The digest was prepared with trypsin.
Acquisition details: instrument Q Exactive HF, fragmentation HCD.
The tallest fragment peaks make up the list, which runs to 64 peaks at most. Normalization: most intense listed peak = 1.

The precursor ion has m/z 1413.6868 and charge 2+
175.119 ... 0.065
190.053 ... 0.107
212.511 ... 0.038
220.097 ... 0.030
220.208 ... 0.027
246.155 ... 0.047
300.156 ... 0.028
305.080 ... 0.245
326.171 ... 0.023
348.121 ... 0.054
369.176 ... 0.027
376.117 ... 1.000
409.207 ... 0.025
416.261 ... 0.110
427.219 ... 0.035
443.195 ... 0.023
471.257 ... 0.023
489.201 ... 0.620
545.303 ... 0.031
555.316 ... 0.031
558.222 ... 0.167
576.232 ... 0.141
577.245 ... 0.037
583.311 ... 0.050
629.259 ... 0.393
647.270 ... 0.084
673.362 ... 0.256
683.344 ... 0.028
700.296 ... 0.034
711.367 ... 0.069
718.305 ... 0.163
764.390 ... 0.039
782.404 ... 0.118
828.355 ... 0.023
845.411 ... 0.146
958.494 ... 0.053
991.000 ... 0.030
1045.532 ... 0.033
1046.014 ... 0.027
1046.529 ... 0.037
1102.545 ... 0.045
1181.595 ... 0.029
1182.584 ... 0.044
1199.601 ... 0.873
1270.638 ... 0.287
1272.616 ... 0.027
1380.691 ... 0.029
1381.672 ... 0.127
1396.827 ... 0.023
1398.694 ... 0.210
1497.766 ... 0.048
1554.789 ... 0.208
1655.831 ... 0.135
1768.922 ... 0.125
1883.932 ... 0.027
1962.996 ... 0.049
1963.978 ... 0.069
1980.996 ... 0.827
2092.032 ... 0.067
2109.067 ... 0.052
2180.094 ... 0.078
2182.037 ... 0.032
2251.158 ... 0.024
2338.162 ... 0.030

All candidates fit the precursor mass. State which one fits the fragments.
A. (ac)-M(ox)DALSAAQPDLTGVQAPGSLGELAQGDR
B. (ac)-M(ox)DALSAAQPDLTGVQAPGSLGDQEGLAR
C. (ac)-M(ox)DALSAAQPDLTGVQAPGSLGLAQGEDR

B = (ac)-M(ox)DALSAAQPDLTGVQAPGSLGDQEGLAR. b and y ion matches: 26 for A, 29 for B and 26 for C.

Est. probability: 99%
Fragment assignments: 175.119 (y1), 246.155 (y2), 416.261 (y4), 545.303 (y5), 673.362 (y6), 845.411 (y8), 958.494 (y9), 1045.532 (y10), 1102.545 (y11), 1199.601 (y12), 1270.638 (y13), 1398.694 (y14), 1497.766 (y15), 1554.789 (y16), 1655.831 (y17), 1768.922 (y18), 1883.932 (y19), 1980.996 (y20), 991.000 (y20(2+)), 2109.067 (y21), 2180.094 (y22), 2338.162 (y24), 190.053 (b1), 305.080 (b2), 376.117 (b3), 489.201 (b4), 576.232 (b5), 647.270 (b6), 718.305 (b7), 1181.595 (y12-H2O), 1182.584 (y12-NH3), 1380.691 (y14-H2O), 1381.672 (y14-NH3), 1962.996 (y20-H2O), 2092.032 (y21-NH3), 558.222 (b5-H2O), 629.259 (b6-H2O), 700.296 (b7-H2O), 828.355 (b8-H2O), 348.121 (a3), 300.156 (int DAL), 326.171 (int PDL), 427.219 (int PDLT), 583.311 (int PDLTGV), 1046.529 (y10+i)